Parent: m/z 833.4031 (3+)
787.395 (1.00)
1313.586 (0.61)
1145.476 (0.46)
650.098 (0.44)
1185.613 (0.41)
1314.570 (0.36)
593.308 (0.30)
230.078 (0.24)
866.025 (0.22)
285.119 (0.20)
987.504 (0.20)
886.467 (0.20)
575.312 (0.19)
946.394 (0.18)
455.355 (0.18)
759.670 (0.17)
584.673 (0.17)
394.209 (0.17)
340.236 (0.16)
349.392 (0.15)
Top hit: GGDMSEEKPVDPAPTTVPDGENKK
How sure: strong
Molecular formula: C104H168N28O41S | Precursor error: +9.3 ppm | Intensity explained: 60% | Cleavages seen: 7 of 23 | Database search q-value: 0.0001 | Source protein: Thioredoxin-related transmembrane protein 2 (Tmx2, Q9D710) | Species: Mus musculus | Order not fixed by the main ion series: G1-D3, M4-D11, P12-A13, P14-T15, P18-D19, G20-K24
Fragment assignments: y7 at 787.395; b13 at 1313.586; b11 at 1145.476; y11 at 1185.613; y11^2 at 593.308; b3 at 230.078; y9 at 987.504; y8 at 886.467; y5 at 575.312

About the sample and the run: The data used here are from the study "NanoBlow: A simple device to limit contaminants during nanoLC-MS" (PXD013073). The sample was sourced from Mus musculus. Conditions of this sample: material: brain tryptic digest; dose: 100 ng peptide injected. Protein cleavage by trypsin. Instrument and fragmentation method: Q Exactive, HCD.